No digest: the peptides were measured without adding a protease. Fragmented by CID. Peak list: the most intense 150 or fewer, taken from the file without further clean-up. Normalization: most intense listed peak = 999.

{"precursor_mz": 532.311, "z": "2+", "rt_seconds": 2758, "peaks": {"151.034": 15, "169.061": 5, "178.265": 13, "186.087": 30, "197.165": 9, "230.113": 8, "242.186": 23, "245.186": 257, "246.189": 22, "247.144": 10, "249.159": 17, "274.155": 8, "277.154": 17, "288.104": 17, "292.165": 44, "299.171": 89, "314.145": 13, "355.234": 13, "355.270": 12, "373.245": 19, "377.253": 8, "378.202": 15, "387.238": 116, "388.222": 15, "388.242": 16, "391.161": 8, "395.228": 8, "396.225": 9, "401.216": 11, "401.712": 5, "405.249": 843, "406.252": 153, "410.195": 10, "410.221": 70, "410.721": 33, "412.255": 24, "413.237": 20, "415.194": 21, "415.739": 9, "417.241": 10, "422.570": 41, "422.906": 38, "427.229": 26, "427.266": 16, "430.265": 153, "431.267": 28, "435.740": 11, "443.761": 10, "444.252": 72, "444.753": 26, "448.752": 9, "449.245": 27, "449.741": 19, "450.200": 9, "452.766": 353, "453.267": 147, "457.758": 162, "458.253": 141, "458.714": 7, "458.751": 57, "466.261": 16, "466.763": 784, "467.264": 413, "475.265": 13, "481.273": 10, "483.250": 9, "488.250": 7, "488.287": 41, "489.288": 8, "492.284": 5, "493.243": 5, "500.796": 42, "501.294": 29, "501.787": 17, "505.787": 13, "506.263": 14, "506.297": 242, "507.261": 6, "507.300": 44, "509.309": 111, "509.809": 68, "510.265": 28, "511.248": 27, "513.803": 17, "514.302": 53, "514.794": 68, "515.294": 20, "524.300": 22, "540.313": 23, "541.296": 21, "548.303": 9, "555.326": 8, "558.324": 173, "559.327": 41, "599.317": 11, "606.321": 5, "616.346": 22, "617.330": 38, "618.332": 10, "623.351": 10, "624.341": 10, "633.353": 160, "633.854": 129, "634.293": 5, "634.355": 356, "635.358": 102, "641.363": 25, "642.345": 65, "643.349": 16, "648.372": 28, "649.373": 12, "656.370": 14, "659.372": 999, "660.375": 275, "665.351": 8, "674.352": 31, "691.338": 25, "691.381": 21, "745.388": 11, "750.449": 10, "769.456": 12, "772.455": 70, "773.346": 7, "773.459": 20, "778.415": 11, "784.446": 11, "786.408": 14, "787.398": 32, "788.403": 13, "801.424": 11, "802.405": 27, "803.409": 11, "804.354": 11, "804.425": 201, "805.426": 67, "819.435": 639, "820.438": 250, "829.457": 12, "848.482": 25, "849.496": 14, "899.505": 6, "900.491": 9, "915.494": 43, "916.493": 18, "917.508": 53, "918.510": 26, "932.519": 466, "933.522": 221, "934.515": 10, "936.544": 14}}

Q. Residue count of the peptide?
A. Residue count: 9.

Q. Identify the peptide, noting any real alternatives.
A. KYITQGQLL (99%)

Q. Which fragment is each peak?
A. 186.087 = QG internal | 230.113 = TQ internal | 245.186 = y2 | 246.189 = y2 iso1 | 249.159 = YI-CO internal | 274.155 = b2-H2O | 277.154 = YI internal | 292.165 = b2 | 299.171 = GQL internal | 314.145 = QGQ internal | 355.234 = y3-H2O | 373.245 = y3 | 377.253 = a3 | 378.202 = YIT internal | 387.238 = b3-H2O | 388.222 = b3-NH3 | 388.242 = b3-H2O iso1 | 401.216 = b7-H2O²⁺ | 401.712 = b7-NH3²⁺ | 405.249 = b3 | 406.252 = b3 iso1 | 410.221 = b7²⁺ | 410.721 = b7²⁺ iso1 | 412.255 = y4-H2O | 413.237 = y4-NH3 | 415.194 = TQGQ internal | 427.229 = QGQL internal | 430.265 = y4 | 431.267 = y4 iso1 | 457.758 = b8-H2O²⁺ | 458.253 = b8-NH3²⁺ | 458.751 = b8-NH3²⁺ iso1 | 466.763 = b8²⁺ | 467.264 = b8²⁺ iso1 | 488.287 = b4-H2O | 489.288 = b4-H2O iso1 | 506.263 = YITQ internal | 506.297 = b4 | 507.300 = b4 iso1 | 541.296 = y5-NH3 | 558.324 = y5 | 559.327 = y5 iso1 | 616.346 = b5-H2O | 617.330 = b5-NH3 | 618.332 = b5-NH3 iso1 | 634.355 = b5 | 635.358 = b5 iso1 | 641.363 = y6-H2O | 642.345 = y6-NH3 | 643.349 = y6-NH3 iso1 | 659.372 = y6 | 660.375 = y6 iso1 | 674.352 = b6-NH3 | 691.381 = b6 | 772.455 = y7 | 773.459 = y7 iso1 | 801.424 = b7-H2O | 802.405 = b7-NH3 | 803.409 = b7-NH3 iso1 | 819.435 = b7 | 820.438 = b7 iso1 | 915.494 = b8-NH3 | 916.493 = b8-NH3 iso1 | 917.508 = y8-H2O | 918.510 = y8-H2O iso1 | 932.519 = b8 | 933.522 = b8 iso1

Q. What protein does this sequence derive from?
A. Very long chain fatty acid elongase 5 (ELOVL5, Q9NYP7), residues 200 to 208.

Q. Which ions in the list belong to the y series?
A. y2, y3, y4, y5, y6 and y7.

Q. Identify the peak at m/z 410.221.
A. m/z 410.221 = b7²⁺; the first 7 residues (KYITQGQ), charge 2+.

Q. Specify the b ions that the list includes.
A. b2, b3, b4, b5, b6, b7 and b8.